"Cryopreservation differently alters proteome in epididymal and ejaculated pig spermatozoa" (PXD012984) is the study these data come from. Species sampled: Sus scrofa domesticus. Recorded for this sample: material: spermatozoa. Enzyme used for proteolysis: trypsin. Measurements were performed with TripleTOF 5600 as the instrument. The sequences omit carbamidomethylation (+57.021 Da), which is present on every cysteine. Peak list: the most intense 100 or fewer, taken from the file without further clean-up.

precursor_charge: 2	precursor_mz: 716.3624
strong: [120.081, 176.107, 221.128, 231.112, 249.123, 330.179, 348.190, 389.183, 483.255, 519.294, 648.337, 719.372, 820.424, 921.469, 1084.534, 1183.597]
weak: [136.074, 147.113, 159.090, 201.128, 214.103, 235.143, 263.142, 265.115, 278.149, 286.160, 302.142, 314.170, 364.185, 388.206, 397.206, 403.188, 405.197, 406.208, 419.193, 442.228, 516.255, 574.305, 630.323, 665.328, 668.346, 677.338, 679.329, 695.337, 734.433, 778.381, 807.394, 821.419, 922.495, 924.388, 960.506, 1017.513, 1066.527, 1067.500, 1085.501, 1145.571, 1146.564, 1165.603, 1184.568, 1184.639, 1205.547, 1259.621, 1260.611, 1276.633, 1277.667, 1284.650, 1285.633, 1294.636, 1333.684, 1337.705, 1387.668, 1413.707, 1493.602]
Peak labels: y1 +K (147.113) | y2 +M (278.149) | y3 +Q (406.208) | y4 +L (519.294) | y5 +E (648.337) | y6 +A (719.372) | y7 +T (820.424) | y8 +T (921.469) | y9 +Y (1084.534) | y10 +V (1183.597) | y11 +T (1284.650) | b2 +FT (249.123) | b3 +V (348.190) | y3-NH3 (389.183) | y5-H2O (630.323) | y9-H2O (1066.527) | y9-NH3 (1067.500) | y10-H2O (1165.603) | b2-H2O (231.112) | b3-H2O (330.179) | b6-H2O (695.337) | a2 (221.128) | internal AEL (314.170) | internal TVY (364.185) | internal AELQ (442.228) | immonium F (120.081) | immonium Y (136.074)
Ranked matches:
  FTVYTTAELQMK - 0.99
Mods: none; Chemical formula: C65H102N14O20S; Calculated mass: 1430.7116 Da; Cleavages seen: 11 of 11